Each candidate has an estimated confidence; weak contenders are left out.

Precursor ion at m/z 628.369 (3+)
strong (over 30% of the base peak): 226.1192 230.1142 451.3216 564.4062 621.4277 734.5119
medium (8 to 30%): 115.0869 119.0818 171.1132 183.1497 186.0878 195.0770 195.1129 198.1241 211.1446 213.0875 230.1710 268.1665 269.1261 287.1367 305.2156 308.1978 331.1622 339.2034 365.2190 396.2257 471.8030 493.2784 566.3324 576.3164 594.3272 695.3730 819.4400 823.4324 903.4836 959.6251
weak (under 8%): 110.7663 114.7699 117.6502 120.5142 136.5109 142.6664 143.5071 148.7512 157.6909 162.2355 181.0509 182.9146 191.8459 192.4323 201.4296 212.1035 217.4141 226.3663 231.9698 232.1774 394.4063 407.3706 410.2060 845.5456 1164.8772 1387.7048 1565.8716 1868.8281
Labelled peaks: 451.3216 [y1 +K(+304.21)], 564.4062 [y2 +L], 621.4277 [y3 +G], 734.5119 [y4 +L], 959.6251 [y6 +PQ], 230.1142 [b2 +TQ], 331.1622 [b3 +T], 695.3730 [b7], 823.4324 [b8 +Q], 845.5456 [y5-NH3], 471.8030 [y6-NH3^2+], 212.1035 [b2-H2O], 213.0875 [b2-NH3], 410.2060 [b4-H2O], 171.1132 [internal-LG], 183.1497 [internal-PL-CO], 186.0878 [internal-GQ], 195.1129 [internal-PP], 198.1241 [internal-PQ-CO], 211.1446 [internal-PL], 226.1192 [internal-PQ], 268.1665 [internal-PLG], 269.1261 [internal-GQT-H2O], 287.1367 [internal-GQT], 308.1978 [internal-PPL], 339.2034 [internal-PQL], 365.2190 [internal-PPLG], 396.2257 [internal-PLGQ], 493.2784 [internal-PPLGQ], 594.3272 [internal-PPLGQT], 305.2156 [whole tag]
Suggested sequence: TQTPPLGQTPQLGLK(+304.21)
Confidence: high
Modified residues: a TMTpro tag on K15
Calculated mass: 1882.0849 Da
Explained intensity: 73%
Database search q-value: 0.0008
Protein's organism: Mus musculus
Stretches of unproven order: T1-Q2, P4-G7, P10-Q11

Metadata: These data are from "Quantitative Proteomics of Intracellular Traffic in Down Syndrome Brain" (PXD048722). The analysed material came from Mus musculus. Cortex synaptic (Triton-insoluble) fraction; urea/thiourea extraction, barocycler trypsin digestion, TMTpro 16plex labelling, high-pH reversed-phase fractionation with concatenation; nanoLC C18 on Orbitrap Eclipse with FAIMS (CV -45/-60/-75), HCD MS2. Recorded for this sample: strain: Ts65Dn x B6C3F1 offspring; material: cerebral cortex synaptic fraction; extract: Triton-insoluble synaptic fraction. The proteins had been digested by trypsin.